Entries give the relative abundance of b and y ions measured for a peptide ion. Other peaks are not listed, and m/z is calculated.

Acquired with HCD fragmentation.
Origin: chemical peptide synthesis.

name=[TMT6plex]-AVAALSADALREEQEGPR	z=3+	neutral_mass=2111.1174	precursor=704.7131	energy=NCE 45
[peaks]
(175.119, 37) = y1
(272.172, 13) = y2
(301.207, 67) = b1
(329.193, 70) = y3
(400.276, 50) = b2
(458.236, 11) = y4
(471.313, 79) = b3
(500.744, 2) = y8^2+
(542.350, 100) = b4
(557.286, 2) = y9^2+
(586.294, 17) = y5
(592.805, 25) = y10^2+
(634.880, 2) = b11^2+
(650.318, 1) = y11^2+
(655.434, 32) = b5
(699.401, 4) = b12^2+
(715.337, 16) = y6
(729.353, 2) = y13^2+
(742.466, 12) = b6
(763.922, 3) = b13^2+
(813.503, 2) = b7
(821.413, 1) = y15^2+
(827.952, 2) = b14^2+
(844.380, 22) = y7
(856.932, 2) = y16^2+
(892.473, 1) = b15^2+
(906.466, 2) = y17^2+
(928.530, 16) = b8
(999.567, 5) = b9
(1184.602, 2) = y10
(1370.666, 1) = y12

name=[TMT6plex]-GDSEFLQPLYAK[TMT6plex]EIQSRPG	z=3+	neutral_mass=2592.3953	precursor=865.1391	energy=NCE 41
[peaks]
(173.092, 22) = y2
(287.192, 7) = b1
(329.193, 6) = y3
(402.219, 40) = b2
(416.225, 9) = y4
(489.251, 13) = b3
(544.284, 8) = y5
(572.338, 3) = y8^2+
(607.856, 6) = y9^2+
(618.293, 98) = b4
(657.368, 21) = y6
(689.388, 7) = y10^2+
(745.930, 2) = y11^2+
(765.362, 100) = b5
(786.410, 10) = y7
(794.456, 19) = y12^2+
(858.486, 2) = y13^2+
(878.446, 43) = b6
(904.503, 3) = b12^2+
(969.025, 2) = b13^2+
(1006.504, 36) = b7
(1025.567, 2) = b14^2+
(1143.668, 6) = y8
(1214.705, 9) = y9
(1216.641, 4) = b9
(1259.689, 3) = b18^2+
(1377.769, 10) = y10
(1490.853, 3) = y11
(1587.906, 18) = y12
(1715.964, 2) = y13

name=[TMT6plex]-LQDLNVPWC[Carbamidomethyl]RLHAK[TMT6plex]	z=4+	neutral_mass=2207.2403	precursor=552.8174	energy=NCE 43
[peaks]
(292.690, 3) = y3^2+
(343.254, 21) = b1
(376.276, 19) = y1
(432.911, 5) = y8^3+
(447.313, 23) = y2
(471.313, 18) = b2
(507.297, 15) = y6^2+
(584.372, 12) = y3
(586.340, 100) = b3
(600.337, 25) = y7^2+
(648.863, 67) = y8^2+
(697.456, 6) = y4
(698.398, 4) = y9^2+
(699.424, 23) = b4
(755.419, 2) = y10^2+
(813.467, 30) = b5
(912.535, 1) = b6

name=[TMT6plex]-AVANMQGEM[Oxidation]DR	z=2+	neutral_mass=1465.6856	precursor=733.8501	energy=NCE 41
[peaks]
(175.119, 100) = y1
(290.146, 18) = y2
(301.207, 88) = b1
(400.276, 54) = b2
(437.181, 2) = y3
(471.313, 38) = b3
(585.356, 82) = b4
(716.396, 35) = b5
(844.455, 20) = b6
(901.476, 14) = b7
(1030.519, 11) = b8

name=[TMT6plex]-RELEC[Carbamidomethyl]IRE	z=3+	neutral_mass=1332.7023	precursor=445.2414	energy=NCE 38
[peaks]
(148.060, 7) = y1
(193.639, 13) = b1^2+
(258.161, 35) = b2^2+
(304.162, 19) = y2
(379.224, 61) = b4^2+
(417.246, 32) = y3
(459.239, 100) = b5^2+
(515.781, 23) = b6^2+
(577.276, 100) = y4
(706.319, 45) = y5
(819.403, 34) = y6
(948.445, 8) = y7

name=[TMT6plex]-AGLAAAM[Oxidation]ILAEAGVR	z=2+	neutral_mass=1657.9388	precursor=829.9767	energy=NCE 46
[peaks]
(175.119, 99) = y1
(274.187, 7) = y2
(301.207, 54) = b1
(331.209, 15) = y3
(358.229, 93) = b2
(402.246, 100) = y4
(471.313, 81) = b3
(531.289, 11) = y5
(542.350, 87) = b4
(602.326, 12) = y6
(613.387, 85) = b5
(684.424, 76) = b6
(715.410, 13) = y7
(828.494, 15) = y8
(831.460, 13) = b7
(944.544, 4) = b8

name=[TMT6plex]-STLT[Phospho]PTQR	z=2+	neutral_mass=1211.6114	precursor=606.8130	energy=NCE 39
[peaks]
(175.119, 53) = y1
(303.178, 9) = y2
(317.202, 16) = b1
(418.250, 22) = b2
(501.278, 100) = y4
(531.334, 16) = b3

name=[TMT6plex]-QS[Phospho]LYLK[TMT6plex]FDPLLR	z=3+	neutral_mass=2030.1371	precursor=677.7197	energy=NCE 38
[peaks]
(175.119, 22) = y1
(288.203, 1) = y2
(358.229, 9) = b1
(498.340, 100) = y4
(525.227, 1) = b2
(559.350, 2) = y7^2+
(615.892, 2) = y8^2+
(636.362, 2) = b6^2+
(697.424, 2) = y9^2+
(753.966, 4) = y10^2+
(760.435, 1) = y6
(767.410, 16) = b8^2+
(872.478, 1) = b10^2+

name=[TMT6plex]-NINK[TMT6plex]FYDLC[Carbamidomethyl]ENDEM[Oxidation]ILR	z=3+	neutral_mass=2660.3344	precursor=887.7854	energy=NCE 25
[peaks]
(175.119, 11) = y1
(288.203, 2) = y2
(344.213, 3) = b1
(457.297, 3) = b2
(464.803, 5) = b4^2+
(538.337, 9) = b5^2+
(548.323, 4) = y4
(619.869, 12) = b6^2+
(677.382, 100) = b7^2+
(733.924, 12) = b8^2+
(813.939, 9) = b9^2+
(906.435, 4) = y7
(935.482, 3) = b11^2+
(992.996, 34) = b12^2+
(1035.478, 3) = y8
(1057.517, 11) = b13^2+
(1103.030, 4) = y15^2+
(1131.035, 6) = b14^2+
(1159.572, 2) = y16^2+
(1195.508, 4) = y9
(1244.119, 8) = b16^2+
(1308.592, 19) = y10
(1423.619, 3) = y11

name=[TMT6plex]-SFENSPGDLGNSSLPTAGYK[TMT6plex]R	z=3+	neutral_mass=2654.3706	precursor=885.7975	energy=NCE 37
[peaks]
(175.119, 26) = y1
(266.692, 1) = y2^2+
(317.202, 26) = b1
(376.734, 3) = y4^2+
(412.253, 3) = y5^2+
(464.271, 19) = b2
(511.303, 45) = y7^2+
(532.377, 3) = y2
(567.845, 11) = y8^2+
(593.313, 38) = b3
(611.361, 5) = y9^2+
(654.877, 8) = y10^2+
(695.440, 2) = y3
(707.356, 49) = b4
(711.899, 2) = y11^2+
(740.409, 10) = y12^2+
(752.462, 13) = y4
(794.388, 77) = b5
(796.952, 24) = y13^2+
(823.499, 9) = y5
(854.465, 10) = y14^2+
(882.976, 2) = y15^2+
(891.441, 2) = b6
(924.546, 9) = y6
(931.502, 14) = y16^2+
(948.462, 9) = b7
(975.018, 6) = y17^2+
(1021.599, 100) = y7
(1032.040, 2) = y18^2+
(1063.489, 61) = b8
(1096.561, 2) = y19^2+
(1134.683, 10) = y8
(1176.573, 10) = b9
(1221.715, 9) = y9
(1233.595, 11) = b10
(1241.137, 8) = b20^2+
(1308.747, 8) = y10
(1347.638, 4) = b11
(1422.790, 4) = y11
(1479.812, 9) = y12
(1521.702, 3) = b13
(1592.896, 4) = y13
(1861.997, 2) = y16

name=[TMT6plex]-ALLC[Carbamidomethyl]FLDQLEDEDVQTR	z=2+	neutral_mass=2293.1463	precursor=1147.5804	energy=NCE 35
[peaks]
(175.119, 23) = y1
(276.167, 8) = y2
(301.207, 76) = b1
(404.225, 13) = y3
(414.291, 93) = b2
(503.294, 100) = y4
(527.375, 68) = b3
(618.321, 21) = y5
(687.406, 54) = b4
(747.363, 73) = y6
(834.474, 44) = b5
(862.390, 26) = y7
(947.559, 29) = b6
(991.433, 16) = y8
(1062.586, 85) = b7
(1104.517, 19) = y9
(1190.644, 27) = b8
(1232.575, 69) = y10
(1303.728, 17) = b9
(1347.602, 37) = y11
(1432.771, 12) = b10
(1460.686, 28) = y12
(1547.798, 22) = b11
(1607.755, 28) = y13
(1676.840, 7) = b12
(1767.785, 37) = y14
(1791.867, 19) = b13
(1880.870, 23) = y15
(1890.936, 4) = b14
(1993.953, 15) = y16

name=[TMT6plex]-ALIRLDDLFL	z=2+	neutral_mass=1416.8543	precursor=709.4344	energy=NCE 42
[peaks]
(132.102, 5) = y1
(279.170, 11) = y2
(301.207, 19) = b1
(398.784, 2) = b5^2+
(414.291, 37) = b2
(456.297, 45) = b6^2+
(513.811, 100) = b7^2+
(527.375, 23) = b3
(570.353, 5) = b8^2+
(643.887, 5) = b9^2+
(891.493, 4) = y7
(911.588, 3) = b6
(1004.578, 3) = y8
(1026.615, 15) = b7
(1117.662, 2) = y9

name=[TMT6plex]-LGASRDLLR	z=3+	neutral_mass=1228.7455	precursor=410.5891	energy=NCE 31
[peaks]
(175.119, 58) = y1
(288.203, 17) = y2
(336.711, 4) = y5^2+
(343.254, 9) = b1
(357.727, 10) = b5^2+
(380.227, 2) = y6^2+
(400.276, 39) = b2
(401.287, 49) = y3
(415.240, 100) = b6^2+
(415.746, 31) = y7^2+
(444.257, 23) = y8^2+
(471.313, 44) = b3
(471.782, 47) = b7^2+
(516.314, 52) = y4
(528.324, 43) = b8^2+
(558.345, 17) = b4
(759.447, 1) = y6
(829.473, 1) = b6
(887.506, 2) = y8
(942.557, 2) = b7